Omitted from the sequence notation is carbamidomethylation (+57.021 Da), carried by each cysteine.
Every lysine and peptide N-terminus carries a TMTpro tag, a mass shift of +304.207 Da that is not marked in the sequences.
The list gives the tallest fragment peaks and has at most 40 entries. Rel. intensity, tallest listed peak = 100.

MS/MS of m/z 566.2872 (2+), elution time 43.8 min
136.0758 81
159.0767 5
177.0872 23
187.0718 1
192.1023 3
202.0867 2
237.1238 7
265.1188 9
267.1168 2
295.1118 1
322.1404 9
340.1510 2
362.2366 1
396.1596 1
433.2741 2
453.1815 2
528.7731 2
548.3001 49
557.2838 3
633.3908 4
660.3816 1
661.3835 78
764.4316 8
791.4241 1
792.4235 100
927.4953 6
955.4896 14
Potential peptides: {"GADIMYTG": 0.99}
Elemental formula: C43[13C]7H79N9[15N]2O16S; Theoretical neutral mass: 1130.5603 Da; Precursor mass error: -0.4 ppm; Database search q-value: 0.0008; Protein: ADP/ATP translocase 1 (Slc25a4, P48962); Protein positions: 246-253; Precursor neutral mass: 1130.560 Da; Specificity: one end was not made by the enzyme; Order taken from the database: T7-G8
Marked peaks: 792.4235 = b5, 136.0758 = imm(Y), 661.3835 = b4, 548.3001 = b3, 177.0872 = y2, 955.4896 = b6, 265.1188 = YT internal, 322.1404 = y3-18, 764.4316 = a5, 237.1238 = YT-28 internal, 927.4953 = a6, 159.0767 = y2-18, 633.3908 = a4, 557.2838 = parent-18(2+), 340.1510 = y3, 267.1168 = MY-28 internal, 433.2741 = b2, 453.1815 = y4-18, 187.0718 = AD internal, 362.2366 = b1, 396.1596 = MYT internal, 295.1118 = MY internal

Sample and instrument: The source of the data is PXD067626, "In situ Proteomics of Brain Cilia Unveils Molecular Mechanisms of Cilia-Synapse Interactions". In terms of species, the sample is from Mus musculus. The protein sample was treated with trypsin for digestion. Fragmentation type: HCD.